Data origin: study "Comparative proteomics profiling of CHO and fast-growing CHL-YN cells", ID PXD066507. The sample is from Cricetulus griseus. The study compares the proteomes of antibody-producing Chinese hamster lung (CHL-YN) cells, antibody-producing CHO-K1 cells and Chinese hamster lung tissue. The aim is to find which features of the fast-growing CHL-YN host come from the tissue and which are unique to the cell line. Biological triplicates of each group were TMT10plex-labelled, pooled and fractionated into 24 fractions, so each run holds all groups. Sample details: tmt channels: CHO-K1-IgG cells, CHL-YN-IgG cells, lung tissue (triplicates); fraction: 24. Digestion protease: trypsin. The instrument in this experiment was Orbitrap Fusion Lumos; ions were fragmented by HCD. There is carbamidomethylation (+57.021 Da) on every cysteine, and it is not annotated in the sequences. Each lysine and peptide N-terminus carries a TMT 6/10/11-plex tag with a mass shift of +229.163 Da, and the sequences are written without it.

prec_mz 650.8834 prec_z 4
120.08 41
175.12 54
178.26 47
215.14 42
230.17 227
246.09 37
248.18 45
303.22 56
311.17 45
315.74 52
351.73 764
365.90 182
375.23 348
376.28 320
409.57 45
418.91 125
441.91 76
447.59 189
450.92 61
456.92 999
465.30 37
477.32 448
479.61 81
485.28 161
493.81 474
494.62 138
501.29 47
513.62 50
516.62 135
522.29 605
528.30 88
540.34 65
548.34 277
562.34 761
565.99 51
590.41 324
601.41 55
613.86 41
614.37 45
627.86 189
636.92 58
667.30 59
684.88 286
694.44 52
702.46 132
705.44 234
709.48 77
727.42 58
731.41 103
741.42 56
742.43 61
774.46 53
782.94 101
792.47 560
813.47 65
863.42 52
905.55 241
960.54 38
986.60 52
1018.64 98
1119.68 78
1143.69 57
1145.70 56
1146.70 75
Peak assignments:
ion	m/z
internal IT	215.14
tag ion	230.17
internal MN	246.09
b_2++	351.73
b_7+++	375.23
y_1	376.28
b_8+++	418.91
b_9+++	456.92
b_5++	465.30
y_2	477.32
b_6++	493.81
b_10+++	494.62
b_11+++	528.30
b_7++	562.34
b_12+++	565.99
y_3	590.41
b_8++	627.86
b_9++	684.88
b_2	702.46
y_4	705.44
b_10++	741.42
y_5-H2O	774.46
b_11-H2O++	782.94
y_5	792.47
y_6	905.55
b_6	986.60
y_7	1018.64
y_8	1119.68
Likeliest peptide: KN[Deamidated]GGLGHMNITLLSDLTK - 0.99
Formula: C106[13C]12H201N26[15N]3O33S
Explained intensity: 69%
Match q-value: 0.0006
Protein match: Thioredoxin-dependent peroxide reductase, mitochondrial (Prdx3, G3H7R4)
Protein positions: 150-167
Measured neutral mass: 2599.504 Da